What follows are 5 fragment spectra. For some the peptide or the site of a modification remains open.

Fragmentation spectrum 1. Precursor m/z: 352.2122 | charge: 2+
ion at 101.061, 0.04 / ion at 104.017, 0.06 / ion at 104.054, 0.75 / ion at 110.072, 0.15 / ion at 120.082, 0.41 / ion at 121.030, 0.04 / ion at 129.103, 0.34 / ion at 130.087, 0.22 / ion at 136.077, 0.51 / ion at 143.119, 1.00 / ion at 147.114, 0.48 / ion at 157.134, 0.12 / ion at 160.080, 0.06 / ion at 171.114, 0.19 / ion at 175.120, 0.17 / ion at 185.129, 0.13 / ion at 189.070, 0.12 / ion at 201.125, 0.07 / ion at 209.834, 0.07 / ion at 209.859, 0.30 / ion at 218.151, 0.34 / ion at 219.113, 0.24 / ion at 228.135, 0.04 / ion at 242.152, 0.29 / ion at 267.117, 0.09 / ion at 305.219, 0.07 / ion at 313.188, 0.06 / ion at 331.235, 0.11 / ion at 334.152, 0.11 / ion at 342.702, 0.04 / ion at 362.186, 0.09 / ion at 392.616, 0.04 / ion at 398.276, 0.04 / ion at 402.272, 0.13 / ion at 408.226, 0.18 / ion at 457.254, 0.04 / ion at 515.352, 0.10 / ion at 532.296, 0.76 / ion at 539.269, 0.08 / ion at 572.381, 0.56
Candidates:
1. MGIALAK, probability 0.95
Bond coverage: 6 of 6 | Observed mass: 702.410 Da
Fragment assignments:
ion	m/z
M immonium	104.054
y1-H2O+	129.103
y1-NH3+	130.087
y1+	147.114
b2+	189.070
y2-NH3+	201.125
y2+	218.151
int GIA	242.152
y3+	331.235
y4+	402.272
y5+	515.352
y6+	572.381

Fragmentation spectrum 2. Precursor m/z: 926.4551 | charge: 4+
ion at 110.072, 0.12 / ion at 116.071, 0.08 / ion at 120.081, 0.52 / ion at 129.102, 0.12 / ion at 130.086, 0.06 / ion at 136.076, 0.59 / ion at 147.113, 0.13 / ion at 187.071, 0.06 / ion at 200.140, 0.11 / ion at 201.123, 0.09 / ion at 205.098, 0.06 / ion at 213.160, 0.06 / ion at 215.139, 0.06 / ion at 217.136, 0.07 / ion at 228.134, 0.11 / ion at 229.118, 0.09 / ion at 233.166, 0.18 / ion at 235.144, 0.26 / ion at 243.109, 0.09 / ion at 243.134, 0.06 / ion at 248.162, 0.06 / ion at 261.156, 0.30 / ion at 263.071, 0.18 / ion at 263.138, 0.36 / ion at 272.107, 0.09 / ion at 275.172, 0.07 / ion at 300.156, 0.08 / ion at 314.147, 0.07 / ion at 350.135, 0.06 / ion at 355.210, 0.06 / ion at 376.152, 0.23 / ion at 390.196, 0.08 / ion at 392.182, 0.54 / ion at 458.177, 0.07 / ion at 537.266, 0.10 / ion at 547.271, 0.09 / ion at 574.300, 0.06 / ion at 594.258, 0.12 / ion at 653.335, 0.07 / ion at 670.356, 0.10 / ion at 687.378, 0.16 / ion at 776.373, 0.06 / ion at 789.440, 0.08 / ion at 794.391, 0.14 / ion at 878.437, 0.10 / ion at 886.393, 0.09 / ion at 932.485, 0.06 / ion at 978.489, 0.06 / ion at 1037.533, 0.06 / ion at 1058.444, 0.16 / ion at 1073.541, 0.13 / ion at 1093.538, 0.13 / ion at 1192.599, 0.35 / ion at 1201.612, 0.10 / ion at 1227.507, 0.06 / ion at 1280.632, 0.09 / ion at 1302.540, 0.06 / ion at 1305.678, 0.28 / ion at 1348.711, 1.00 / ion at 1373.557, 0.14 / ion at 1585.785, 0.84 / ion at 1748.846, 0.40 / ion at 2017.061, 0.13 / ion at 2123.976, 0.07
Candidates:
1. IFLNQAPFSFDLSVM[+15.9949]DLYPC[+71.0371]LQSGGTLHC[+71.0371]VTK, probability 0.90
Observed mass: 3701.791 Da
Fragment assignments:
ion	m/z
H immonium	110.072
y2-NH3++	116.071
F immonium	120.081
y1-H2O+	129.102
y1-NH3+	130.086
Y immonium	136.076
y1+	147.113
a2+	233.166
y2+	248.162
b2+	261.156
int NQA	314.147
int SFD	350.135
int M[+15.9949]DL	376.152
int DLY	392.182
y10++	537.266
int PFSFD	594.258
b6-NH3+	670.356
b6+	687.378
y10+	1073.541
y11+	1201.612
b11+	1280.632
y14+	1585.785
y15+	1748.846
y18+	2123.976

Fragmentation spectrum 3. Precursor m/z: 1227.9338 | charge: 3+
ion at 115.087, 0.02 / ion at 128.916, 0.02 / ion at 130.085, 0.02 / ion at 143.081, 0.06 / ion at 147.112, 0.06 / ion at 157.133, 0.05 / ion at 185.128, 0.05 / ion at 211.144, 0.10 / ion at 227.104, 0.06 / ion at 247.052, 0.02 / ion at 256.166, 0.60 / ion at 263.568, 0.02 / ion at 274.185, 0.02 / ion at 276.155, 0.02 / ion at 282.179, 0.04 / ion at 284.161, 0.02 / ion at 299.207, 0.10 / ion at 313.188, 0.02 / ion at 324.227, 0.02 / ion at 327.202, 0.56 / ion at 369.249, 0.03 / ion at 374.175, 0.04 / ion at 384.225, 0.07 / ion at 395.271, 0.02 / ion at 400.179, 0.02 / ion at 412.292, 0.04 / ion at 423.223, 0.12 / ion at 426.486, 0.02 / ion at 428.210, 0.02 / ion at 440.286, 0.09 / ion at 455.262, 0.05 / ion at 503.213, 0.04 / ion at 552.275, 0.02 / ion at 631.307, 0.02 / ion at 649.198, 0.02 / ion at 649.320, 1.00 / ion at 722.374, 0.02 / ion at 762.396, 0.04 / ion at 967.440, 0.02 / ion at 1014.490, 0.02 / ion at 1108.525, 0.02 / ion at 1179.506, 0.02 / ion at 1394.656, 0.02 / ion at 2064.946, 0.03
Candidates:
1. AALAIGADGVMAEVHPDPSVALSDSAQQM[+15.9949]AIPEFEK, probability 0.90
Bond coverage: 12 of 35 | Observed mass: 3680.780 Da
Fragment assignments:
ion	m/z
a2+	115.087
y1-NH3+	130.085
b2+	143.081
y1+	147.112
int AL-CO	157.133
int AL	185.128
int IP	211.144
int PE	227.104
b3+	256.166
y2+	276.155
int AIP	282.179
int PSV	284.161
a4+	299.207
int AIGA	313.188
b4+	327.202
int ALAI	369.249
a5+	412.292
y3+	423.223
b5+	440.286
int PEFE	503.213
y4+	552.275
y5-H2O+	631.307
y5+	649.320
b9-H2O+	722.374
y6+	762.396
y9+	1108.525
y12+	1394.656

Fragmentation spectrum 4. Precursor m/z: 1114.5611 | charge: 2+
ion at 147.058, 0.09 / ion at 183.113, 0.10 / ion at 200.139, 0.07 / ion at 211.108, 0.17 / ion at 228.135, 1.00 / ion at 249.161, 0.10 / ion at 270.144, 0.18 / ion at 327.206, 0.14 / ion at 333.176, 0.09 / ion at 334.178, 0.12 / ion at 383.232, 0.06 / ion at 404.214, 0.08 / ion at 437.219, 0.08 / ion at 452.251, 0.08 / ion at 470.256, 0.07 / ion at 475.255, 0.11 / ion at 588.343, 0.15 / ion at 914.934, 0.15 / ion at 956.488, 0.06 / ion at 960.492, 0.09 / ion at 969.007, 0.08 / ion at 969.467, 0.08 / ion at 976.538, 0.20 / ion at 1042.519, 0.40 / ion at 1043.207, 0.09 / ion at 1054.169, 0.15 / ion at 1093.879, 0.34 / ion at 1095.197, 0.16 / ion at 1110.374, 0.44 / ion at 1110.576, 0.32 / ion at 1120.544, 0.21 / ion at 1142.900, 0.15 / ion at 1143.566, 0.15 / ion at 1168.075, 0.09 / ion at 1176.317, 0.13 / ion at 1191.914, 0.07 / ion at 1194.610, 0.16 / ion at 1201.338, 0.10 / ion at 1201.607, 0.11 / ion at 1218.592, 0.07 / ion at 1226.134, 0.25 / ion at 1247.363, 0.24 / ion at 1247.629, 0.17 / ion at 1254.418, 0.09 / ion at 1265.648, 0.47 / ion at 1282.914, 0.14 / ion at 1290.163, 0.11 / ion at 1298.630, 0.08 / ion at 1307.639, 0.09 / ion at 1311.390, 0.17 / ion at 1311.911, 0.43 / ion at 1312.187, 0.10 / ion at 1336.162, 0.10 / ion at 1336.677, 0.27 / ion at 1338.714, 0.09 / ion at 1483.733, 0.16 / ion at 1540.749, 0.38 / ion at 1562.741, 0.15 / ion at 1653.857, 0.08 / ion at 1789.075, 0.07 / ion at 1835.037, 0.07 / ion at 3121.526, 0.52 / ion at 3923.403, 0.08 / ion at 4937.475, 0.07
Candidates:
1. VSTIC[+71.0371]IGM[+15.9949]AASMGAFLLAAGEK, probability 0.90
Observed mass: 2227.108 Da
Fragment assignments:
ion	m/z
b3-H2O+	270.144
y3+	333.176
b4-H2O+	383.232
y4+	404.214
y5+	475.255
y6+	588.343
y10+	976.538
y12+	1194.610
y13-H2O+	1247.629
y13+	1265.648
y14+	1336.677
y15+	1483.733
y16+	1540.749
y17+	1653.857

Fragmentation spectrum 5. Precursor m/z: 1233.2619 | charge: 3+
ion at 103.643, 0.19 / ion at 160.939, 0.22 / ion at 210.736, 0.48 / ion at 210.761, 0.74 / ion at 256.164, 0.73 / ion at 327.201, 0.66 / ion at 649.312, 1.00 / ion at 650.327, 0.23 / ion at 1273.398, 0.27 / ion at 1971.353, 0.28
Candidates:
1. AALAIGADGVM[+15.9949]AEVHPDPSVALSDSAQQM[+15.9949]AIPEFEK, probability 0.60
2. anything else, probability 0.40
Observed mass: 3696.764 Da
Fragment assignments:
ion	m/z
b3+	256.164
b4+	327.201
y5+	649.312

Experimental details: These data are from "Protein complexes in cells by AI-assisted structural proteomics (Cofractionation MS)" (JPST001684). The sample analysed here came from Bacillus subtilis subsp. subtilis str. 168. The protease here was trypsin. Recorded on Q Exactive.